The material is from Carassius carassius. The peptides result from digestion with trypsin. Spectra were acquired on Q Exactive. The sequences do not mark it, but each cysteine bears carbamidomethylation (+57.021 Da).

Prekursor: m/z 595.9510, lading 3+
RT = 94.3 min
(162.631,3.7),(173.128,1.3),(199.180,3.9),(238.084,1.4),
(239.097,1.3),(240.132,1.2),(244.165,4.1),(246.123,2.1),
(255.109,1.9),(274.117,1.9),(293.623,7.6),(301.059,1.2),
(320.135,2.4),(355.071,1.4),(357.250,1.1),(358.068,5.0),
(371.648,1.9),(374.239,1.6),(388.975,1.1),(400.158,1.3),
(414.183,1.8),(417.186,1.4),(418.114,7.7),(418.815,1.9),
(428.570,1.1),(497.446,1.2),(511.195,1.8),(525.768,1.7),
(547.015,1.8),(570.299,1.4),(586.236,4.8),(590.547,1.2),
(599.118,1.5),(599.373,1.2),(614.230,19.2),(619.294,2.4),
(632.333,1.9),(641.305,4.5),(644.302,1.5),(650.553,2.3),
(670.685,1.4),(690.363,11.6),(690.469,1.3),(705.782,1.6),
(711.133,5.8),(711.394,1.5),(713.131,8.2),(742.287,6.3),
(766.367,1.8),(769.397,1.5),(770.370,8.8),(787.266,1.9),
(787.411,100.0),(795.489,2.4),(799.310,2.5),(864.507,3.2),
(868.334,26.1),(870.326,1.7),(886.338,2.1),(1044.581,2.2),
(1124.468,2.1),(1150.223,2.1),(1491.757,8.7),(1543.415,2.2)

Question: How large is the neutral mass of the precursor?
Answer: In daltons, 1784.831, from (m/z − 1.00728) × 3.

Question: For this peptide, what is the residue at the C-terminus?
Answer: Lysine [K].

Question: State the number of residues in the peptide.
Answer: 16 residues in total.

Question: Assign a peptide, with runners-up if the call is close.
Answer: [Acetyl]-AHS[Phospho]PVQGSLPGMQNLK, probability 99%

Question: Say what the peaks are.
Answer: 374.24 = y3; 690.36 = y6; 787.41 = y7; 418.11 = b3; 614.23 = b5; 742.29 = b6; 371.65 = b6²⁺; 799.31 = b7; 400.16 = b7²⁺; 886.34 = b8; 320.14 = b3-H3PO4; 417.19 = b4-H3PO4; 868.33 = b8-H2O; 586.24 = a5; 641.31 = internal-PGMQNL